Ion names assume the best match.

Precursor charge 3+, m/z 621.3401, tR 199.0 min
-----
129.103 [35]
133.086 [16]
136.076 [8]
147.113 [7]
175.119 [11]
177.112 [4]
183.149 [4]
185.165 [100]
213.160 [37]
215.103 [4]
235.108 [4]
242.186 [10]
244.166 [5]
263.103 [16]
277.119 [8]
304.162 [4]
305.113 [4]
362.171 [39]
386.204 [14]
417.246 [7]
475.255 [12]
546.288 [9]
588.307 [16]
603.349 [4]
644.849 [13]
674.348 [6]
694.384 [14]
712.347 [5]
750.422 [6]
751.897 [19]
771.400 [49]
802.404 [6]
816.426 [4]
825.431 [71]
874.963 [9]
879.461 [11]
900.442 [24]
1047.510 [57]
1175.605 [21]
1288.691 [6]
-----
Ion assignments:
175.119,y1
185.165,a2
213.160,b2
215.103,internal-DV
235.108,internal-FD-28
242.186,internal-LK
263.103,internal-FD
277.119,internal-FE
304.162,y2
362.171,internal-VFD
386.204,y6(2+)
417.246,y3
475.255,b4
546.288,y4
588.307,y9(2+)
644.849,y10(2+)
674.348,y5
694.384,y11(2+)
751.897,y12(2+)
771.400,y6
816.426,y13-18(2+)
825.431,y13(2+)
874.963,y14(2+)
900.442,y7
1047.510,y8
1175.605,y9
1288.691,y10
Potential peptides:
* LVFDVLKFEPQEIER, very strong
Modifications: none
Chemical formula: C87H136N20O25
Theoretical neutral mass: 1860.9985 Da
Precursor error: -0.0 ppm
Bond coverage: 14 of 14
Taxon: Drosophila melanogaster
Precursor neutral mass: 1860.998 Da
Stretches of unproven order: none

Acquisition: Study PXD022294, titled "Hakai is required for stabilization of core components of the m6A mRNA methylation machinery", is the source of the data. The sample was taken from Drosophila melanogaster. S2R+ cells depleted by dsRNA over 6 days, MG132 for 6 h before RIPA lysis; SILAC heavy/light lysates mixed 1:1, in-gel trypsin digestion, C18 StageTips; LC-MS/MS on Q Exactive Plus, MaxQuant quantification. Sample details: strain: S2R+; material: cells; genotype: control knockdown (lacZ dsRNA). The digesting enzyme was trypsin. Run on Q Exactive Plus, fragmented with HCD.